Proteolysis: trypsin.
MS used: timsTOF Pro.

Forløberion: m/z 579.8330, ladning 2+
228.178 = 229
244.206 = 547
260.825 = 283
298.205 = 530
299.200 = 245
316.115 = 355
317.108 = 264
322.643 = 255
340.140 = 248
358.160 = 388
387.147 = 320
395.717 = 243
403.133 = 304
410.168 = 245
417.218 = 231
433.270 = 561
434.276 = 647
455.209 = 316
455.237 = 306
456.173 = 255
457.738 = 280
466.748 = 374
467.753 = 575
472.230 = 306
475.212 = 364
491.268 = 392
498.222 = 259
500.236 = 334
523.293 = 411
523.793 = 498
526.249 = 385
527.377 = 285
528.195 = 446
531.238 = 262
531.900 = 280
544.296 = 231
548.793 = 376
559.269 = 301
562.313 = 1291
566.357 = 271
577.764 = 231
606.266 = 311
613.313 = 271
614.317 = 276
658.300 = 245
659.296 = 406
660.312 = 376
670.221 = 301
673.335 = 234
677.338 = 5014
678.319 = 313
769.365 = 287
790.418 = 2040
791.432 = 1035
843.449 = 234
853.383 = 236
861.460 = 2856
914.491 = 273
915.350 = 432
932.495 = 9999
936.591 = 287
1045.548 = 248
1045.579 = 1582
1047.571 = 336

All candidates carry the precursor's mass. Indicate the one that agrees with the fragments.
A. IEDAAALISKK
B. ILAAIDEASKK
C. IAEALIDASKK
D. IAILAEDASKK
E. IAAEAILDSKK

B fits best. Number of matched b and y ions: 4 for A, 10 for B, 3 for C, 5 for D and 2 for E.

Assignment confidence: 99%
Fragment annotation:
m/z 932.495: y9
m/z 677.338: y6
m/z 861.460: y8
m/z 790.418: y7
m/z 1045.579: y10
m/z 562.313: y5
m/z 433.270: y4
m/z 298.205: b3
m/z 523.793: y10²⁺ M+1
m/z 523.293: y10²⁺
m/z 358.160: internal IDE
m/z 660.312: y6-NH3
m/z 466.748: y9²⁺
m/z 457.738: y9-H2O²⁺
m/z 914.491: y9-H2O
m/z 395.717: y7²⁺
m/z 843.449: y8-H2O
m/z 544.296: y5-H2O